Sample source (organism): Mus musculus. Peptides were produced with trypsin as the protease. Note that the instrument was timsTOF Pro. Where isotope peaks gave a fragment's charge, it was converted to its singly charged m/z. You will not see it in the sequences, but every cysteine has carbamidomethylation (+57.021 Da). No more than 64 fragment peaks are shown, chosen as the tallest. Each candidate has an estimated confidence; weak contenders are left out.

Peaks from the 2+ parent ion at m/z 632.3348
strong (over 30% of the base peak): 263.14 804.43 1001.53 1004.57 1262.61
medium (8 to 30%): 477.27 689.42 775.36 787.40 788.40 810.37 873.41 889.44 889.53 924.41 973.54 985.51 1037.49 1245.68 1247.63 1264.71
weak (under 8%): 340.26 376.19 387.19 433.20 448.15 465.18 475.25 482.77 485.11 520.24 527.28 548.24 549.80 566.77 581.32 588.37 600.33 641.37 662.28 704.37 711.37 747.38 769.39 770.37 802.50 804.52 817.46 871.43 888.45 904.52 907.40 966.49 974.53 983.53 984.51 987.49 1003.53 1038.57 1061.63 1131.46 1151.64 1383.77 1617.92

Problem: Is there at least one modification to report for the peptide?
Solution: Yes. Reportable: oxidation on M7 and hydroxyisobutyrylation on K8.

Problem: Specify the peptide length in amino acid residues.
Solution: Number of residues: 10.

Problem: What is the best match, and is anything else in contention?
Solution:
1. LIINDAM[Oxidation]K[hydroxyisobutyryl]PF - 90%

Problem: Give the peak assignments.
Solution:
y2 263.14
b3 340.26
int. NDAM[Oxidation] 448.15
y3 477.27
int. DAM[Oxidation]K[hydroxyisobutyryl] 548.24
b9++ 549.80
b7-H2O 769.39
b7-NH3 770.37
b7 787.40
y6 810.37
y7 924.41
a8 973.54
b8-H2O 983.53
b8-NH3 984.51
b8 1001.53
y8 1037.49